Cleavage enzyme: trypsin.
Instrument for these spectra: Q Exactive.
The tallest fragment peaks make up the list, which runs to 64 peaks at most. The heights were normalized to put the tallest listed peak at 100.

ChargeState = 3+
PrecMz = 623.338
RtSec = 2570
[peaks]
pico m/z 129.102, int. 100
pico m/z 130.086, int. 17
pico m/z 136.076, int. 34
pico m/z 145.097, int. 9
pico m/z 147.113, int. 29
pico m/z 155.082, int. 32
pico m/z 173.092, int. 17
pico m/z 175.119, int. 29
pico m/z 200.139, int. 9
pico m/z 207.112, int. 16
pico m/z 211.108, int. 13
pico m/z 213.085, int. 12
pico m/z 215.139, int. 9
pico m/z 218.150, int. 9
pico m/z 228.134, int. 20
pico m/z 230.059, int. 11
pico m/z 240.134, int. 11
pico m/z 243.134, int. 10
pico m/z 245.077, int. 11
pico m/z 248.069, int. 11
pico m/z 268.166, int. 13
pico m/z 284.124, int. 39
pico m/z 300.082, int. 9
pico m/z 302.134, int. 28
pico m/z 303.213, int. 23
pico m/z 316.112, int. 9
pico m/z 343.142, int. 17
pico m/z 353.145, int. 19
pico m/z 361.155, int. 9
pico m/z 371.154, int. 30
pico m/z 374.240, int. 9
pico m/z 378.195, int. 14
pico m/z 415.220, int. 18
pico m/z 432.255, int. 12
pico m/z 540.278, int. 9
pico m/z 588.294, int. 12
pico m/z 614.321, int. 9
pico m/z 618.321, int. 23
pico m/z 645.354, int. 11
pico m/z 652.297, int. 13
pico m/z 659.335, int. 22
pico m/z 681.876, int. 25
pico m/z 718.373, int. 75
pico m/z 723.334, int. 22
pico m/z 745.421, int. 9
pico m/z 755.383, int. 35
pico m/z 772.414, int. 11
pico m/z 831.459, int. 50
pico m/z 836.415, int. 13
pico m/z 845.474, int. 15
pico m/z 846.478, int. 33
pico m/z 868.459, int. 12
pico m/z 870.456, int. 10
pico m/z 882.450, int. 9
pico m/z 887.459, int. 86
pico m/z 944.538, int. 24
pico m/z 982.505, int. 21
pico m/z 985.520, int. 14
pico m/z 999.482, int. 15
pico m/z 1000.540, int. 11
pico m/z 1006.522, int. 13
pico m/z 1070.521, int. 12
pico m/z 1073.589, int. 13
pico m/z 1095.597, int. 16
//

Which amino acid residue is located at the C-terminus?
Residue: arginine (R).

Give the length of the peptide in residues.
A total of 16 residues.

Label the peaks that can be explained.
175.12 -> y1, 303.21 -> y2, 432.26 -> y3, 618.32 -> y5, 755.38 -> y6, 378.20 -> y6^2, 868.46 -> y7, 982.51 -> y8, 1095.60 -> y9, 681.88 -> y12^2, 870.46 -> y15^2, 1000.54 -> b9

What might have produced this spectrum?
KFETPGILNIHADEKR (confidence 99%)
Likely interfering peptide: VQDEAEKAYIAAM(ox)DTAK/3 at m/z 623.97, with 147.11 -> y1, 218.15 -> y2, 228.13 -> b2, 652.30 -> y6, 723.33 -> y7, 836.42 -> y8, 999.48 -> y9, 1070.52 -> y10